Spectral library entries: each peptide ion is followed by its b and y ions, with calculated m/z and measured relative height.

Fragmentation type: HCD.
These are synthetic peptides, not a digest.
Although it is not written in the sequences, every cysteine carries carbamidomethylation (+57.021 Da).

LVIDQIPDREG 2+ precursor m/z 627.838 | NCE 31
1141.58;30 [y10]
1042.52;490 [y9]
929.43;400 [y8]
814.41;210 [y7]
686.35;190 [y6]
682.41;50 [b6]
573.26;1000 [y5]
569.33;110 [b5]
521.76;10 [y9++]
476.21;20 [y4]
441.27;50 [b4]
361.18;80 [y3]
326.24;50 [b3]
287.14;10 [y5++]
213.16;480 [b2]

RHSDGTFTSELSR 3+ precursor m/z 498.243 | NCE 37
997.49;10 [y9]
940.47;10 [y8]
902.41;10 [b8]
839.43;160 [y7]
801.36;160 [b7]
692.36;810 [y6]
654.30;570 [b6]
591.31;1000 [y5]
553.25;280 [b5]
504.28;380 [y4]
496.23;350 [b4]
451.71;10 [b8++]
401.19;20 [b7++]
381.20;50 [b3]
375.24;470 [y3]
327.65;90 [b6++]
294.17;130 [b2]
277.13;140 [b5++]
262.15;170 [y2]
248.62;140 [b4++]
191.10;20 [b3++]
175.12;270 [y1]
147.59;30 [b2++]

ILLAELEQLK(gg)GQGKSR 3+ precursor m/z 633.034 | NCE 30
1244.67;30 [y10]
1115.63;60 [y9]
987.57;60 [y8]
892.50;270 [y15++]
874.49;140 [y7]
835.96;1000 [y14++]
779.42;650 [y13++]
743.90;260 [y12++]
679.38;210 [y11++]
632.35;320 [y6]
622.84;120 [y10++]
575.33;20 [y5]
558.32;70 [y9++]
494.29;30 [y8++]
447.27;60 [y4]
437.75;30 [y7++]
340.26;60 [b3]
262.15;40 [y2]
227.18;360 [b2]
175.12;50 [y1]

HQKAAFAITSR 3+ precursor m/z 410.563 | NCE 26
836.46;50 [y8]
765.43;70 [y7]
754.40;190 [b7]
694.39;230 [y6]
683.36;70 [b6]
547.32;940 [y5]
536.29;180 [b5]
482.78;20 [y9++]
476.28;950 [y4]
465.26;70 [b4]
434.25;50 [b8++]
394.22;60 [b3]
377.70;140 [b7++]
363.20;1000 [y3]
347.70;30 [y6++]
342.18;170 [b6++]
268.65;90 [b5++]
266.12;130 [b2]
262.15;120 [y2]
238.65;90 [y4++]
233.13;50 [b4++]
175.12;100 [y1]

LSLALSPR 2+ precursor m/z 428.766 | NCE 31
743.44;640 [y7]
656.41;670 [y6]
543.32;1000 [y5]
472.29;670 [y4]
385.24;50 [b4]
372.22;20 [y7++]
359.20;280 [y3]
328.71;30 [y6++]
314.21;70 [b3]
272.17;110 [y2]
236.65;20 [y4++]
201.12;520 [b2]
175.12;210 [y1]

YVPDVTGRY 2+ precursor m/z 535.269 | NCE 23
807.40;400 [y7]
710.35;30 [y6]
595.32;30 [y5]
496.25;30 [y4]
404.20;1000 [y7++]
395.20;20 [y3]
263.14;120 [b2]

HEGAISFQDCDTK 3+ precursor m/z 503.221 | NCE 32
1000.40;90 [y8]
913.37;200 [y7]
766.30;560 [y6]
742.35;90 [b7]
638.24;880 [y5]
595.28;660 [b6]
523.22;390 [y4]
508.25;660 [b5]
457.19;40 [y7++]
395.17;1000 [b4]
383.66;40 [y6++]
363.19;160 [y3]
324.13;130 [b3]
319.63;20 [y5++]
298.15;100 [b6++]
267.11;340 [b2]
262.11;10 [y4++]
248.16;550 [y2]
198.09;10 [b4++]
147.11;120 [y1]

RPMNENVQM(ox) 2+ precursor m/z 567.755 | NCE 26
969.46;1000 [b8]
881.35;20 [y7]
841.40;910 [b7]
742.33;340 [b6]
628.29;70 [b5]
499.24;30 [b4]
485.23;70 [b8++]
421.20;140 [b7++]
393.18;80 [y3]
385.20;40 [b3]
371.67;80 [b6++]
294.11;410 [y2]
254.16;40 [b2]
166.05;760 [y1]

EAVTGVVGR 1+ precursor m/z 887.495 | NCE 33
758.45;830 [y8]
656.36;260 [b7]
588.35;230 [y6]
557.29;980 [b6]
487.30;250 [y5]
458.22;1000 [b5]
331.21;180 [y3]
300.16;250 [b3]
232.14;160 [y2]
201.09;200 [b2]
175.12;850 [y1]